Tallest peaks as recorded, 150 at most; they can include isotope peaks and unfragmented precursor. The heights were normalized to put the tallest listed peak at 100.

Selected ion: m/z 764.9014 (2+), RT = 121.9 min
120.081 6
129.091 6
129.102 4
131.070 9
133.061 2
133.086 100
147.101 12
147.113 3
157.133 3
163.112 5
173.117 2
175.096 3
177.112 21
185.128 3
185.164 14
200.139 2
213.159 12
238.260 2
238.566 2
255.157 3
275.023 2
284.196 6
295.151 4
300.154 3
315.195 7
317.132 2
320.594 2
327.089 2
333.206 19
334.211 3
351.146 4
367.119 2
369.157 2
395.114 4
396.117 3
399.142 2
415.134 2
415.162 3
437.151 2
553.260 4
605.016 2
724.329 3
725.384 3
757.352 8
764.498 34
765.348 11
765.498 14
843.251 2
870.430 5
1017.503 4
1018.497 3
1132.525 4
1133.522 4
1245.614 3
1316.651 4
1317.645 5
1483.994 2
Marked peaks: {"147.11": "y1 +K", "553.26": "y5", "757.35": "y7 +GF", "870.43": "y8 +L", "1017.50": "y9 +F", "1132.53": "y10 +D", "1245.61": "y11 +L", "1316.65": "y12 +A", "213.16": "b2 +VI", "284.20": "b3 +A", "129.10": "y1-H2O", "185.16": "a2", "300.15": "ALD internal", "120.08": "imm(F)", "1018.50": "y9 13C", "1133.52": "y10 13C", "1317.65": "y12 13C"}
ID: VIALDFLGFGFSDK 99%
Calculated monoisotopic mass: 1527.7973 Da; Bond coverage: 8 of 13; Protein: Mesoderm-specific transcript homolog protein (MEST, Q5EB52); Position in protein: 99-112; Species: Homo sapiens; Measured neutral mass: 1527.788 Da; Stretches of unproven order: V1-I2, G8-F9, G10-D13

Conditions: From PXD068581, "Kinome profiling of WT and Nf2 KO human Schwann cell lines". Sample species: Homo sapiens. The sample: strain: hTERT ipn02.3 2lambda Schwann cell line; material: cultured Schwann cells; genotype: NF2 knockout; clone: NF2 knockout clone 3; medium: DMEM with 10% fetal bovine serum; extract: multiplexed kinase inhibitor bead (MIB) enrichment. The digest was prepared with trypsin. Setup: Q Exactive HF, HCD.